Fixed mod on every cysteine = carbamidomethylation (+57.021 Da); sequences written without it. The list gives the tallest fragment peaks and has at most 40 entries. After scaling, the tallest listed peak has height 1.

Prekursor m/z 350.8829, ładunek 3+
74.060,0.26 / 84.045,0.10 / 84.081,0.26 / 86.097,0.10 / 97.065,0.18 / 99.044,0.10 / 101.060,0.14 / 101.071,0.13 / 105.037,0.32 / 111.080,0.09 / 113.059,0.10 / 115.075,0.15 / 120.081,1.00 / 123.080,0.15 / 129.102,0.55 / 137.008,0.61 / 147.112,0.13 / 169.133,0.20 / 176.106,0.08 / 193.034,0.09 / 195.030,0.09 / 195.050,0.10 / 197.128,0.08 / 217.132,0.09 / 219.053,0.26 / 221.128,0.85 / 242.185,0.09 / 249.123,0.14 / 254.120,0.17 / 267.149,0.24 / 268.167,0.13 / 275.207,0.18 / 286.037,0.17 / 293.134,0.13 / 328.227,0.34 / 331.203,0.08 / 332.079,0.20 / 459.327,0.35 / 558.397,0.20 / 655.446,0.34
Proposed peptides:
1. TFFPVALKK | 0.99
Chemical formula: C53H83N11O11 | Calculated monoisotopic mass: 1049.6274 Da | Error: -0.5 ppm | Bond coverage: 6 of 8 | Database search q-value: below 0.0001 | Residues whose order the peaks leave open: T1-F2, A6-L7
Matched peaks:
74.060 → y1++
84.081 → imm. K-NH3
86.097 → imm. L/I
120.081 → imm. F
129.102 → y1-H2O
147.112 → y1
169.133 → int. PV-CO
197.128 → int. PV
221.128 → a2
242.185 → int. LK
249.123 → b2
275.207 → y2
328.227 → y6++
459.327 → y4
558.397 → y5
655.446 → y6

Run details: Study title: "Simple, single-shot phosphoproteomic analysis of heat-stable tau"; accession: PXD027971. Organisms in this study: Macaca mulatta and Rattus norvegicus. Recorded for this sample: material: dorsolateral prefrontal cortex; time: 7 years of age; age group: young; extract: heat-stable fraction, total lysate (unenriched). Enzyme: trypsin. Recorded on Q Exactive.